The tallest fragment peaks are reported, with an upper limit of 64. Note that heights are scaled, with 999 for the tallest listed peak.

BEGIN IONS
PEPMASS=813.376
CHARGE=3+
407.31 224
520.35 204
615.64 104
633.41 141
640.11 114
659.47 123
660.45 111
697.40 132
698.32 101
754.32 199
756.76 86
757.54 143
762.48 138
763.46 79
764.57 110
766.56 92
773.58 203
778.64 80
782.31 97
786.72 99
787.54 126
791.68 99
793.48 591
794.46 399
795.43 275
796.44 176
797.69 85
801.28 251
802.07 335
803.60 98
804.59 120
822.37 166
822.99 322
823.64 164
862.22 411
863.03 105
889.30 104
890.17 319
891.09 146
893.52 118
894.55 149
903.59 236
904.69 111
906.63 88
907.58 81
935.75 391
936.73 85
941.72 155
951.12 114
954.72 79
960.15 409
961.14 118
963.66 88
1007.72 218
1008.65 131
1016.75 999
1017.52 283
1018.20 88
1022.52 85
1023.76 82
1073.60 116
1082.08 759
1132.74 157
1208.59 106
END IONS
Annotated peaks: y3 (407.31) | y4 (520.35) | y5 (633.41) | y6 (762.48) | y7 (893.52) | y8 (1022.52) | y10 (1208.59) | b14++ (773.58) | b16++ (903.59) | b17++ (960.15) | b18++ (1016.75) | b19++ (1082.08) | b20++ (1132.74) | b16-H2O++ (894.55) | y6 iso1 (763.46)
Interpretation: DEEGTVKDENIGEEMELLMTR
Probability: 0.99
Mods: none; Matched intensity: 33%; Bond coverage: 9 of 20; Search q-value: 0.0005; Residues whose order the peaks leave open: D1-I11, G12-E13

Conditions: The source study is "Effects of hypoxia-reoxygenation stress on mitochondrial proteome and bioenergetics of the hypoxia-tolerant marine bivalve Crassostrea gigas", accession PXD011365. The analysed material came from Magallana gigas. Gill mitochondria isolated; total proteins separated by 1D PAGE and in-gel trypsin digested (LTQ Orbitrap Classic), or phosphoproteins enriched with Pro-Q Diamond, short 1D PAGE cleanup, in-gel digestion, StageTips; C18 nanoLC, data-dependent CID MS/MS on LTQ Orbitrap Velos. Sample conditions: material: gill mitochondria; extract: phosphoprotein-enriched mitochondrial proteins. The peptides result from digestion with trypsin. Low-resolution MS/MS; allow 0.5 m/z on fragment masses.